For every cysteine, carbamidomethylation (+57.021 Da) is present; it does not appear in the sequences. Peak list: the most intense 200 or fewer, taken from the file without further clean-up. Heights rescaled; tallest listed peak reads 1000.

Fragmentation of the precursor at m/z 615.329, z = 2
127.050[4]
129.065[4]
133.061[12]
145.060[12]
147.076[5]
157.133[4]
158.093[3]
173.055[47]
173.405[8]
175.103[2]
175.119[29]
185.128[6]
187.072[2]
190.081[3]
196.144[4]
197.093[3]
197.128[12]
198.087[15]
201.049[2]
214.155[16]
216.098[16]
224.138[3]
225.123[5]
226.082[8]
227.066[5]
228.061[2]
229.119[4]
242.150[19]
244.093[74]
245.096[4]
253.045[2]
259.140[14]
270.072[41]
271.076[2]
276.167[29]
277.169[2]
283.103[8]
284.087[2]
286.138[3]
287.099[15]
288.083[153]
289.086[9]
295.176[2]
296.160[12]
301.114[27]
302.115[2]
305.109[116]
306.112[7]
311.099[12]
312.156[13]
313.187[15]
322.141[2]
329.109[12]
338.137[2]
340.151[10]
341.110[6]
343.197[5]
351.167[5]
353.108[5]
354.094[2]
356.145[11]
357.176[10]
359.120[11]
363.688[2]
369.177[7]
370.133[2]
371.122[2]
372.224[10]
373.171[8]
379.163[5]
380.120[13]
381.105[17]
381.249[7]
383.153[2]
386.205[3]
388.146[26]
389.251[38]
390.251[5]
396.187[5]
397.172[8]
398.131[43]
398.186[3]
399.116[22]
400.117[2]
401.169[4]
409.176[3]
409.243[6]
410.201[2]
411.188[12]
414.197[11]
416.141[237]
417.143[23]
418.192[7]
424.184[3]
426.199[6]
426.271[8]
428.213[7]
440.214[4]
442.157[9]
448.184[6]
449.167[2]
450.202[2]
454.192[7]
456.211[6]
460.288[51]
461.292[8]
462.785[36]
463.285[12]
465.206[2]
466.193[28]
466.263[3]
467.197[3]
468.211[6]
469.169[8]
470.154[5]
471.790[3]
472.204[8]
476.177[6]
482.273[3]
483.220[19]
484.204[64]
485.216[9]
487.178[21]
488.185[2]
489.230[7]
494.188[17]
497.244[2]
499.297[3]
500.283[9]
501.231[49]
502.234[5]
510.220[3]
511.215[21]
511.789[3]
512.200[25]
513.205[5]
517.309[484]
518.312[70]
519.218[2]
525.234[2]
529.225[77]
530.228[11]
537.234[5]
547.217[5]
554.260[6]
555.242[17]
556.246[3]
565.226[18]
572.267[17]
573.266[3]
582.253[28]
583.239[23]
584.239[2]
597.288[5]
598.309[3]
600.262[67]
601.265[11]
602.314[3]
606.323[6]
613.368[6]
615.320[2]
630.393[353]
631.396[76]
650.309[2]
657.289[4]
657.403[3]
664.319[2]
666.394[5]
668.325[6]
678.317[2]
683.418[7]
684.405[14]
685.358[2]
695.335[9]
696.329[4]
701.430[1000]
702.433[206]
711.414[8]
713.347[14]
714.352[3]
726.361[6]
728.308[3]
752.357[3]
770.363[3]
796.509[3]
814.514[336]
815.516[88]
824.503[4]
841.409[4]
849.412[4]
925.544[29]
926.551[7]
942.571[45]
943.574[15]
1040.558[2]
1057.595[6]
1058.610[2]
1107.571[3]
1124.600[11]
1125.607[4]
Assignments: 129.065 [internal-GA], 145.060 [a2], 157.133 [internal-IA-CO], 158.093 [y1-NH3], 173.055 [b2], 175.119 [y1], 185.128 [internal-IA], 214.155 [internal-QI-CO], 216.098 [internal-DQ-CO], 242.150 [internal-QI], 244.093 [internal-DQ], 245.096 [internal-DQ+i], 259.140 [y2-NH3], 270.072 [b3-H2O], 271.076 [b3-H2O+i], 276.167 [y2], 277.169 [y2+i], 288.083 [b3], 289.086 [b3+i], 301.114 [internal-GDQ], 302.115 [internal-GDQ+i], 313.187 [internal-QIA], 343.197 [internal-GALT], 357.176 [internal-DQI], 372.224 [y3-NH3], 388.146 [a4], 389.251 [y3], 390.251 [y3+i], 398.131 [b4-H2O], 399.116 [b4-NH3], 400.117 [b4-NH3+i], 414.197 [internal-GDQI], 416.141 [b4], 417.143 [b4+i], 426.271 [internal-QIAI], 428.213 [internal-DQIA], 460.288 [y4], 461.292 [y4+i], 462.785 [y9-H2O²⁺], 463.285 [y9-H2O²⁺+i], 471.790 [y9²⁺], 499.297 [y5-H2O], 500.283 [y5-NH3], 501.231 [a5], 502.234 [a5+i], 511.215 [b5-H2O], 512.200 [b5-NH3], 513.205 [b5-NH3+i], 517.309 [y5], 518.312 [y5+i], 529.225 [b5], 530.228 [b5+i], 572.267 [a6], 573.266 [a6+i], 582.253 [b6-H2O], 583.239 [b6-NH3], 584.239 [b6-NH3+i], 600.262 [b6], 601.265 [b6+i], 606.323 [prec-H2O²⁺], 613.368 [y6-NH3], 630.393 [y6], 631.396 [y6+i], 683.418 [y7-H2O], 684.405 [y7-NH3], 695.335 [b7-H2O], 701.430 [y7], 702.433 [y7+i], 713.347 [b7], 714.352 [b7+i], 752.357 [b8-H2O], 770.363 [b8], 796.509 [y8-H2O], 814.514 [y8], 815.516 [y8+i], 841.409 [b9], 925.544 [y9-NH3], 926.551 [y9-NH3+i], 942.571 [y9], 943.574 [y9+i], 1057.595 [y10]
Sequences that fit:
1) DGDQIAIGALTR 99%
Mods: none
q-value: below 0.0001
Organism: Ferrimicrobium acidiphilum
Measured neutral mass: 1228.643 Da

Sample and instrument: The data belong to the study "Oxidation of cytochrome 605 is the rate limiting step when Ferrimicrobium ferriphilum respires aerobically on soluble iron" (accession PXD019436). Organism: Ferrimicrobium acidiphilum DSM 19497. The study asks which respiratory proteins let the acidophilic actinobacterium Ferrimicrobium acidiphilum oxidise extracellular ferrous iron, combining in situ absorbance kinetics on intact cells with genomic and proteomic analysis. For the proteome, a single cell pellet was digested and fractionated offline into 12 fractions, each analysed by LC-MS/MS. The protease here was trypsin. Run on Orbitrap Fusion, fragmented with HCD.